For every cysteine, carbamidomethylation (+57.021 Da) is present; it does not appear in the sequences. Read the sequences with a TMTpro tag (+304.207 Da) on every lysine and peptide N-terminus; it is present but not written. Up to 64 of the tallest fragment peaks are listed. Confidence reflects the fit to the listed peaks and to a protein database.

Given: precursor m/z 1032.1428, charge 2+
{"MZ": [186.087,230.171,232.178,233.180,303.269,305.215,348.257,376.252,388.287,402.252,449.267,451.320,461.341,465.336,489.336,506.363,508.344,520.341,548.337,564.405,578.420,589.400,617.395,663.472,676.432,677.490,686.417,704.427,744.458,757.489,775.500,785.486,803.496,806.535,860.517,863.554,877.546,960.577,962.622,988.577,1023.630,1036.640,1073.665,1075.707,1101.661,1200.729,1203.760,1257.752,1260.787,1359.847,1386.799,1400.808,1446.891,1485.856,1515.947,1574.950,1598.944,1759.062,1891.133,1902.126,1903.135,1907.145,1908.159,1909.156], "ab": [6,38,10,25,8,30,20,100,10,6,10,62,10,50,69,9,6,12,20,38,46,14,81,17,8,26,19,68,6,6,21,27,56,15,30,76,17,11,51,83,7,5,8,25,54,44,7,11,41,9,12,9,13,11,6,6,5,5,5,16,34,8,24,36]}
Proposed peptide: ALQSVGQIVGE(me)VLK
Reliability: likely
Also possible: none in contention
Measured neutral mass: 2062.271 Da
Ion assignments:
- y1+, 451.320
- y2+, 564.405
- y3+, 663.472
- y4+, 806.535
- y5+, 863.554
- y6+, 962.622
- y7+, 1075.707
- y8+, 1203.760
- y9+, 1260.787
- y10+, 1359.847
- y11+, 1446.891
- y12+, 1574.950
- b1+, 376.252
- b2+, 489.336
- b3+, 617.395
- b4+, 704.427
- b5+, 803.496
- b6+, 860.517
- b7+, 988.577
- b8+, 1101.661
- b9+, 1200.729
- b10+, 1257.752
- b11+, 1400.808
- b4-H2O+, 686.417
- b5-H2O+, 785.486
- a1+, 348.257
- a2+, 461.341
- a3+, 589.400
- a4+, 676.432
- a5+, 775.500
- a7+, 960.577
- a8+, 1073.665
- prec-NH3++, 1023.630
- int. GQ, 186.087
- intact tag, 305.215

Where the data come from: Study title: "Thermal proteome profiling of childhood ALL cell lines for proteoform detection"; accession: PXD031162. Derived from Homo sapiens. Conditions of this sample: material: cells; health: childhood B cell precursor acute lymphoblastic leukemia; extract: soluble protein after heat treatment; fraction: 56. Protein cleavage by trypsin. Recorded with HCD fragmentation (instrument: Q Exactive HF).